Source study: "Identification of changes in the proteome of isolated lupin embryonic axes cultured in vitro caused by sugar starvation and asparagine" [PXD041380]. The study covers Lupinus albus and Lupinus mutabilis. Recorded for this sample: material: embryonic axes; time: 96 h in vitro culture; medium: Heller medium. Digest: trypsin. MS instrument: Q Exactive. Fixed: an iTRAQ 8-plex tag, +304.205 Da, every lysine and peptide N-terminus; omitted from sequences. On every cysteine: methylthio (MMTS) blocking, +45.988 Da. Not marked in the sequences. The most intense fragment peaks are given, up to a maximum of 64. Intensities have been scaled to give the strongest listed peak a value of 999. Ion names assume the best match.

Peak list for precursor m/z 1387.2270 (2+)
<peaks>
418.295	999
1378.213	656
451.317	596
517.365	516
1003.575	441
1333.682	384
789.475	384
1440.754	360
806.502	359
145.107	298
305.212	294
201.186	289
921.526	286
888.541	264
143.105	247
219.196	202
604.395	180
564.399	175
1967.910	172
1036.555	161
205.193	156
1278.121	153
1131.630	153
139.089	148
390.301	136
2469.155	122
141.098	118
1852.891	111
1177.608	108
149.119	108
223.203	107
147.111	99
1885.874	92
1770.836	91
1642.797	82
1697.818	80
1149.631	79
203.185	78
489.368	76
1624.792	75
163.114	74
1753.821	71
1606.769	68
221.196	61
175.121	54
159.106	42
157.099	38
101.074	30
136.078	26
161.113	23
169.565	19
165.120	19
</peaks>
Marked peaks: 451.317: y1 +K; 564.399: y2 +L; 806.502: y4 +NQ; 921.526: y5 +D; 1036.555: y6 +D; 1149.631: y7 +L; 1440.754: y10 +GSF; 1642.797: y12 +SD; 1885.874: y14 +DQ; 418.295: b1 +I; 517.365: b2 +V; 604.395: b3 +S; 789.475: b5 +GQ; 888.541: b6 +V; 1003.575: b7 +D; 1131.630: b8 +Q; 1333.682: b10 +SD; 1624.792: b13 +GSF; 1852.891: b15 +LD; 1753.821: y13-NH3; 390.301: a1; 489.368: a2; 1378.213: prec-H2O++; 305.212: whole tag
Putative peptide: IVSGQVDQSDGSFLDDNQLK
Posterior probability: 99%
Competing matches: none in contention
Molecular formula: C105[13C]14H193N31[15N]2O42; Error: +0.1 ppm; Backbone bonds with an ion: 14 of 19; Measured neutral mass: 2772.439 Da; Residues whose order the peaks leave open: G4-Q5, S9-D10, G11-F13, N17-Q18